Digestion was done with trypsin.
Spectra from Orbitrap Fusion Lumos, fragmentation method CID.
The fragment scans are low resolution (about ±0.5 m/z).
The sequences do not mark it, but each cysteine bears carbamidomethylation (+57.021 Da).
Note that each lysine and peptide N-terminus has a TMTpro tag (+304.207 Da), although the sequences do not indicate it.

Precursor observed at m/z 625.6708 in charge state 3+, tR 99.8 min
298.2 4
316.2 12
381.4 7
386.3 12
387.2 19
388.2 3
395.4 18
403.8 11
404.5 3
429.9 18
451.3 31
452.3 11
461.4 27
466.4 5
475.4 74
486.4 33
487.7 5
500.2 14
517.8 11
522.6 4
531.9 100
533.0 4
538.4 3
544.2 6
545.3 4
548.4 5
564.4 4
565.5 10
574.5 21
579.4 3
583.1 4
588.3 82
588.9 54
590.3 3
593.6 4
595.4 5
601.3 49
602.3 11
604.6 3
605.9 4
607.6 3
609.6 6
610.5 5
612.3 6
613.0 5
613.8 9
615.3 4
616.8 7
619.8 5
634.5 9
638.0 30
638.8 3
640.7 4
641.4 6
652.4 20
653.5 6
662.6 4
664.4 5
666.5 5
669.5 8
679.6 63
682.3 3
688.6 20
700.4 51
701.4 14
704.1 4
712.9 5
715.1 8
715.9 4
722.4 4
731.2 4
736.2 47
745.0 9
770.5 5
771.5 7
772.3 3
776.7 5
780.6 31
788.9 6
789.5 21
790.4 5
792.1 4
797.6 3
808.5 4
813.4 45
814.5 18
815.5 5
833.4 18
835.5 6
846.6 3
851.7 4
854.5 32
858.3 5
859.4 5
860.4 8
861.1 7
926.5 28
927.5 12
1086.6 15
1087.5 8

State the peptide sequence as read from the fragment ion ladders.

Neutral mass 1873.991 Da (precursor m/z 625.6708, 3+).

Starting from water plus a proton (19.018), the y series reads from the C-terminus:
y2 316.2: +297.2 = possibly C(+57.02) + H
y3 387.2: +71.0 = A
y4 500.2: +113.0 = L/I
y5 601.3: +101.1 = T
y6 700.4: +99.1 = V
y7 813.4: +113.0 = L/I
y8 926.5: +113.1 = L/I
y9 1086.6: +160.1 = C(+57.02)
The last y ion falls 788.4 short of MH+, which corresponds to a gap of unknown composition

From the N-terminus, the b series, with one proton (1.007) as its origin:
b2 565.5: +564.5 = possibly E + M, or F + L/I, or L/I + M(+15.99), or P + Y, after taking off the terminal +304.21
b3 652.4: +86.9 = S
b4 789.5: +137.1 = H

Putting the steps together: [564.5]SHCLLVTLA[297.2]. This is not a full sequence. Leu and Ile weigh the same, so both are written L.

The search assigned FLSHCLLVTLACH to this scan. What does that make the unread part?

(+304.21)-FL accounts for the 564.5 gap (calc. 564.360).
C(+57.02)H accounts for the 297.2 gap (calc. 297.090).
Peptide mass: 1873.987 Da (calculated).

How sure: very high
Annotation:
316.2 y2
387.2 y3
388.2 y3 M+1
395.4 b4++
475.4 b5++ or y12+++
500.2 y4
531.9 b6++
565.5 b2
588.3 b7++
601.3 y5
602.3 y5 M+1
612.3 y10++
634.5 b3-H2O
638.0 b8++
652.4 b3
653.5 b3 M+1
679.6 b9-H2O++
688.6 b9++
700.4 y6
701.4 y6 M+1
736.2 b10-H2O++
745.0 b10++
780.6 b11++
789.5 b4
790.4 b4 M+1
813.4 y7
814.5 y7 M+1
860.4 b12++
926.5 y8
927.5 y8 M+1
1086.6 y9
1087.5 y9 M+1